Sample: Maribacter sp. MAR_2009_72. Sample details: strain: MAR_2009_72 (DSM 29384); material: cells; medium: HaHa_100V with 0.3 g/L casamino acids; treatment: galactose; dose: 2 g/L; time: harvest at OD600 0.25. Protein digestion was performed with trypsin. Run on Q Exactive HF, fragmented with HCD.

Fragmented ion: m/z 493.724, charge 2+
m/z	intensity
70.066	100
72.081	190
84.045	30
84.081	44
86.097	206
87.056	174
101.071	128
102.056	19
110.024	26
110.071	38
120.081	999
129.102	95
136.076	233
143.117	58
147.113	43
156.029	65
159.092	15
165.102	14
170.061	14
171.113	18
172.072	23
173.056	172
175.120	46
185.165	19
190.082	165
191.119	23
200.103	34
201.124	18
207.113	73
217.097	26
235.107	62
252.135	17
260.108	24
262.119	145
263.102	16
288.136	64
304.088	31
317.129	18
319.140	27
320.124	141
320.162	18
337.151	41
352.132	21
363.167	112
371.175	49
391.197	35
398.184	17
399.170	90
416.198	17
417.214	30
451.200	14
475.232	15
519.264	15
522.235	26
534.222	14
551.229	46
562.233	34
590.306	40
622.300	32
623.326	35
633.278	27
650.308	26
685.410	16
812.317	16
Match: YAQMGVFNG
Certainty: 99%
Also possible: none in contention
Molecular formula: C44H63N11O13S
Theoretical neutral mass: 985.4328 Da
Explained intensity: 66%
Assignments: [(120.081, "Imm-F"), (136.076, "Imm-Y"), (72.081, "Imm-V"), (87.056, "Imm-N"), (173.056, "y2-NH3"), (190.082, "y2"), (262.119, "internal FN"), (320.124, "y3-NH3"), (101.071, "Imm-Q"), (363.167, "b3"), (207.113, "a2"), (288.136, "internal MGV"), (235.107, "b2"), (551.229, "b5"), (337.151, "y3"), (200.103, "internal AQ"), (84.045, "Imm-Q-NH3"), (319.140, "y3-H2O"), (217.097, "b2-H2O"), (260.108, "internal QM"), (172.072, "y2-H2O"), (317.129, "internal QMG"), (416.198, "internal QMGV")]